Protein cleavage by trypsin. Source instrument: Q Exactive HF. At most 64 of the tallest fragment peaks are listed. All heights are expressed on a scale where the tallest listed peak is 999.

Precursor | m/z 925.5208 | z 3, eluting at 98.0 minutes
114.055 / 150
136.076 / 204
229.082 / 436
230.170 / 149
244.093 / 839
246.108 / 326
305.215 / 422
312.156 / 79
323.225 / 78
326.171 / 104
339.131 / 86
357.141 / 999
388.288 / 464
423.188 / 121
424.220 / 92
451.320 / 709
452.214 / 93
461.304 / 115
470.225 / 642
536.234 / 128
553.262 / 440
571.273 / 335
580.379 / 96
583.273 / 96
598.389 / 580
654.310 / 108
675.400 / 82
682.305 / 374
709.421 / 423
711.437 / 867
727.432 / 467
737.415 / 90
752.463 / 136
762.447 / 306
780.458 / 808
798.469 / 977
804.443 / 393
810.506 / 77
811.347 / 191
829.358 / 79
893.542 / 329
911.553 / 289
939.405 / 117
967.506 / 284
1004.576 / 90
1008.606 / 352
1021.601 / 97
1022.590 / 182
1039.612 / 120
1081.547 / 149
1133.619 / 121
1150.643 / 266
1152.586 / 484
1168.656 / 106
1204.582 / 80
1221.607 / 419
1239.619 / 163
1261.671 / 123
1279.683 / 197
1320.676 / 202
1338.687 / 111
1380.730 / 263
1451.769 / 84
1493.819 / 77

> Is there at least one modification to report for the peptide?
Yes, a TMTpro tag on the N-terminus and a TMTpro tag on K19.

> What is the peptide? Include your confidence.
* (tmtpro)-LEQEYNASVILTTPTVPYK(tmtpro) (firm, 99%)

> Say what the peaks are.
y3 (711.437), y1 (451.320), b7 (1152.586), tag ion (305.215), b8-H2O (1221.607), b4 (804.443), y6 (1008.606), y5-H2O (893.542), y5 (911.553), b5 (967.506), imm(Y) (136.076), b9-H2O (1320.676), b8 (1239.619), b6 (1081.547), b9 (1338.687), b10 (1451.769), b3 (675.400), y4 (810.506)